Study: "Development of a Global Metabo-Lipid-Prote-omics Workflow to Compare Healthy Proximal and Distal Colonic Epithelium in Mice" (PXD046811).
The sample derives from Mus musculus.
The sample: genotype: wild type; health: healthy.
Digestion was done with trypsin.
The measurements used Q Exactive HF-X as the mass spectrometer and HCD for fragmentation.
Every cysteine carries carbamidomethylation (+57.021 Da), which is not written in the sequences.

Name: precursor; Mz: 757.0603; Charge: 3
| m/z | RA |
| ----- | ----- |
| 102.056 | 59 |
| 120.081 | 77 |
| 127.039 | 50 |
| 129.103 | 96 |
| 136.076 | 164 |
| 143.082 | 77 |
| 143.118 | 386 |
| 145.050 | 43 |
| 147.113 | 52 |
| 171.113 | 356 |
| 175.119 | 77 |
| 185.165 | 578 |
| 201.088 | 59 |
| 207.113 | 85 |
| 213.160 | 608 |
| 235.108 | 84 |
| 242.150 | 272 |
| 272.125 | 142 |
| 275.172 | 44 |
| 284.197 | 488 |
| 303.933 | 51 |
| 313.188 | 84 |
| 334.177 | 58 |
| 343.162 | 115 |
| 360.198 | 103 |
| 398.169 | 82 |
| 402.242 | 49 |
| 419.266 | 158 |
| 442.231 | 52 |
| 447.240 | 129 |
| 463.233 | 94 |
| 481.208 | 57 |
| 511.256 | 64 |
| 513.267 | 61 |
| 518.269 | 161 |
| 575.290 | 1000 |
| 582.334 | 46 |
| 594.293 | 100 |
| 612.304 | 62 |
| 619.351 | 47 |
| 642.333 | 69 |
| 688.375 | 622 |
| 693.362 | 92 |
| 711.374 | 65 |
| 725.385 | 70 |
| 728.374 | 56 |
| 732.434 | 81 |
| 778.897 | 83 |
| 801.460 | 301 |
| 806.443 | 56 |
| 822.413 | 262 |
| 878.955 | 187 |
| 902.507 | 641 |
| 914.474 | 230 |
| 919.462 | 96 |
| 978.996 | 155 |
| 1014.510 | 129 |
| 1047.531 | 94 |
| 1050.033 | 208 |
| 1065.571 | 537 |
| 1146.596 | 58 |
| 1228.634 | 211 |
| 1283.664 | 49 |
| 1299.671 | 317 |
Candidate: AVAAEALSTATHVQSQLQGMQK [99%]
Mods: none
Calculated monoisotopic mass: 2268.1532 Da
Precursor error: +2.6 ppm
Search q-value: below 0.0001
Protein: Laminin subunit alpha-5 (Lama5, Q61001)
Observed mass: 2268.159 Da
Stretches of unproven order: A1-V2, A10-T11, S15-Q18, G19-M20
Marked peaks: 147.113 y1, 275.172 y2, 463.233 y4, 919.462 y8, 1047.531 y9, 1146.596 y10, 1283.664 y11, 642.333 y11++, 728.374 y13++, 778.897 y14++, 822.413 y15++, 878.955 y16++, 914.474 y17++, 978.996 y18++, 1014.510 y19++, 1050.033 y20++, 171.113 b2, 242.150 b3, 313.188 b4, 442.231 b5, 513.267 b6, 129.103 y1-H2O, 143.118 a2, 272.125 internal AAE, 343.162 internal AAEA, 102.056 immonium E
Likely co-fragmented peptide: LVAYYTLIGASGQR/2 at m/z 756.42, with 175.119 y1, 213.160 b2, 284.197 b3, 360.198 y3, 518.269 y5, 575.290 y6, 688.375 y7, 711.374 b6, 801.460 y8, 902.507 y9, 1065.571 y10, 1228.634 y11, 1299.671 y12